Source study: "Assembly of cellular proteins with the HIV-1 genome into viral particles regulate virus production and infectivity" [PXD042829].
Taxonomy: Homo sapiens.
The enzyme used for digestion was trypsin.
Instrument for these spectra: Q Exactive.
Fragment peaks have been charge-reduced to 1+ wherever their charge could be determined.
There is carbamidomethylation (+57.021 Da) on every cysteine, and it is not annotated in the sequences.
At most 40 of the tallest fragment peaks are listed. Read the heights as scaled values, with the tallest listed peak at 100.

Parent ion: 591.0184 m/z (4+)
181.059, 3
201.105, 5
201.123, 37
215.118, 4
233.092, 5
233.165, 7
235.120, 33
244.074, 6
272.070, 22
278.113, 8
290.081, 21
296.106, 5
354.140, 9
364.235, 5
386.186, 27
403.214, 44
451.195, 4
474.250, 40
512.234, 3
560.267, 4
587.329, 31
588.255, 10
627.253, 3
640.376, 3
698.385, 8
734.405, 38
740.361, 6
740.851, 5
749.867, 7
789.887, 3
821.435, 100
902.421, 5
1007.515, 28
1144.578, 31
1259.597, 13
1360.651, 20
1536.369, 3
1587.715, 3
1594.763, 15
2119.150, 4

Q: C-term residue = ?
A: Arginine, R.

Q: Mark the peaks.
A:
y3+ +PMR 403.214
y4+ +A 474.250
y5+ +L 587.329
y6+ +F 734.405
y7+ +S 821.435
y8+ +W 1007.515
y9+ +H 1144.578
y10+ +D 1259.597
y11+ +T 1360.651
y13+ +PH 1594.763
b2+ +TV 201.123
y3-NH3+ 386.186
y12-H2O++ 740.361
y12-NH3++ 740.851
int PH 235.120
int EC-H2O 272.070
int YN 278.113
int EC 290.081
int HTD 354.140
int PHTD 451.195
int PHTDH 588.255

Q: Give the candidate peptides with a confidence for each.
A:
  TVECYNPHTDHWSFLAPMR	99%

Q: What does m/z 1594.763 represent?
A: The identity of the m/z 1594.763 peak is y13+: the last 13 residues (PHTDHWSFLAPMR), charge 1+.

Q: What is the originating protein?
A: Influenza virus NS1A-binding protein (IVNS1ABP, Q9Y6Y0), residues 384 to 402.

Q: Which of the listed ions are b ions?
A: b2.